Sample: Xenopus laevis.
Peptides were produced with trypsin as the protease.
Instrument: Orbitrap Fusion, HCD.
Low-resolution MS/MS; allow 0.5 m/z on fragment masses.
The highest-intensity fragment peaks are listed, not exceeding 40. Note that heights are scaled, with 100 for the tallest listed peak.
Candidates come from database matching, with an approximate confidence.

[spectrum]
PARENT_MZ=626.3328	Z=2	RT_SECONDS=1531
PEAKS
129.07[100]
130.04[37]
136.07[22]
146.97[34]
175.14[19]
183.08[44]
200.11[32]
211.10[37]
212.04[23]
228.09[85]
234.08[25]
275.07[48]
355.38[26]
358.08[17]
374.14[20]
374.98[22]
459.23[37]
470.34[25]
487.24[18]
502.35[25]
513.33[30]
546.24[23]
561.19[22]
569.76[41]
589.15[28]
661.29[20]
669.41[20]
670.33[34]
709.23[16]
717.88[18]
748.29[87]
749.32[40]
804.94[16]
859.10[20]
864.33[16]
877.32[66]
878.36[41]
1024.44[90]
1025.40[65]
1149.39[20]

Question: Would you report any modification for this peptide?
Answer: No, none.

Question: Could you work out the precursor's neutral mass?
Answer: (m/z − 1.00728) × 2 = 1250.651 Da.

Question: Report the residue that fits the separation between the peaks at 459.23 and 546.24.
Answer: Measured gap 87.01 versus residue mass 87.03: a match to serine (S).

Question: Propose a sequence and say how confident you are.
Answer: LNFESDSALKK
ID confidence: very high, 99%

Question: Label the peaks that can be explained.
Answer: 129.07: y1-H2O, 146.97: y1, 200.11: a2, 228.09: b2, 275.07: y2, 358.08: b3-NH3, 374.98: b3 or y7^2, 459.23: y4, 487.24: b4-NH3, 546.24: y5, 569.76: y10^2, 661.29: y6, 748.29: y7, 749.32: y7 isotope, 864.33: b8, 877.32: y8, 878.36: y8 isotope, 1024.44: y9, 1025.40: y9 isotope

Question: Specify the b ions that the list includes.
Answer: b2 and b8.

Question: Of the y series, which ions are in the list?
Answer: y1, y2, y4, y5, y6, y7, y8, y9 and y10.

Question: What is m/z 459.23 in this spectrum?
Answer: m/z 459.23 is assigned as y4, that is, the last 4 residues (ALKK), charge 1+.